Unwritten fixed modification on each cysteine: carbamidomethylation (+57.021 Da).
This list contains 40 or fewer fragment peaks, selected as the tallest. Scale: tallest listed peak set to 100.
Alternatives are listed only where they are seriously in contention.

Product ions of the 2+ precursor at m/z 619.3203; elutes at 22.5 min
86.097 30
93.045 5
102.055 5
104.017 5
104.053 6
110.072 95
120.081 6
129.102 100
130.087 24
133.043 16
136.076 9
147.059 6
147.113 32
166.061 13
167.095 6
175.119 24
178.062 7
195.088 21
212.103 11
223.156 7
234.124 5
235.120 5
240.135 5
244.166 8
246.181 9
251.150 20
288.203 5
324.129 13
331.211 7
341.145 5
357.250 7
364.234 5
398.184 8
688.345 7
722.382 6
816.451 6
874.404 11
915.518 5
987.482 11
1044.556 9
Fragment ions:
y1: 175.119
y3: 331.211
y7: 688.345
y9: 874.404
y10: 987.482
b2: 251.150
b3: 364.234
a2: 223.156
L/I immonium: 86.097
H immonium: 110.072
Proposed sequence: IHIADGNADGVR
Est. probability: 0.90
Mass error: +4.0 ppm | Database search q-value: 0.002 | Source protein: Uncharacterized protein (M513_03912, A0A085N8Y7) | Protein positions: 466-477 | Organism: Trichuris suis | Measured neutral mass: 1236.626 Da | Residues the ladder does not order: I1-H2, A4-D5, G6-D9, G10-V11
Probably mixed in: GHEVVDTGSPIK (2+, m/z 619.82): y1 147.113, b2 195.088, b3 324.129, y3 357.250, y8 816.451, y9 915.518, y10 1044.556

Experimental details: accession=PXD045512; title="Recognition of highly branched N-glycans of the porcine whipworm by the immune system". Material from Trichuris suis was analysed. Digestion enzyme: trypsin. Data acquired on Q Exactive.